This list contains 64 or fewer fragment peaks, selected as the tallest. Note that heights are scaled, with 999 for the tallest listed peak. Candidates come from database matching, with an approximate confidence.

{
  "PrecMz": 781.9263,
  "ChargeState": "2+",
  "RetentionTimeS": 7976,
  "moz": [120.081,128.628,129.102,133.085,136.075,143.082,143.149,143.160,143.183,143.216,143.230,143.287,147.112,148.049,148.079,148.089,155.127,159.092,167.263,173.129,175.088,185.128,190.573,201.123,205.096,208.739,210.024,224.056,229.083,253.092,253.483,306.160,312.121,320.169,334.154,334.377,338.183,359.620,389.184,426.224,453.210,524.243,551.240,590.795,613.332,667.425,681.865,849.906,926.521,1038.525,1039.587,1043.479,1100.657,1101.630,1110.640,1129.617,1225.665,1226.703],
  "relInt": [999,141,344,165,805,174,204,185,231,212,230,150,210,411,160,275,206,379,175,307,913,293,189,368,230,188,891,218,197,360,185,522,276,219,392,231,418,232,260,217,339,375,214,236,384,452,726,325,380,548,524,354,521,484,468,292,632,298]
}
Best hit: SLHDALC[Carbamidomethyl]VLAQTVK[Label:13C(6)15N(2)], 0.99
Molecular formula: C61[13C]6H115N17[15N]2O21S | Precursor error: +0.2 ppm | Intensity explained: 29% | Protein: T-complex protein 1 subunit beta (CCT2, P78371) | Position in protein: 389-402 | Organism: Homo sapiens
Annotated peaks:
* 155.127 = y1+
* 667.425 = y6+
* 926.521 = y8+
* 1039.587 = y9+
* 1110.640 = y10+
* 1225.665 = y11+
* 613.332 = y11++
* 681.865 = y12++
* 201.123 = b2+
* 338.183 = b3+
* 453.210 = b4+
* 524.243 = b5+
* 320.169 = b3-H2O+
* 173.129 = a2+

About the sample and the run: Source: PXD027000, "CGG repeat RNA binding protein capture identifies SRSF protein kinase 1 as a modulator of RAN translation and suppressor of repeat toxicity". The sample was prepared from Homo sapiens. Recorded for this sample: strain: HEK293T; material: cells; extract: FLAG pull-down of PP7-tagged RNA. The peptides result from digestion with trypsin. Fragmentation by HCD; spectra measured on Orbitrap Fusion.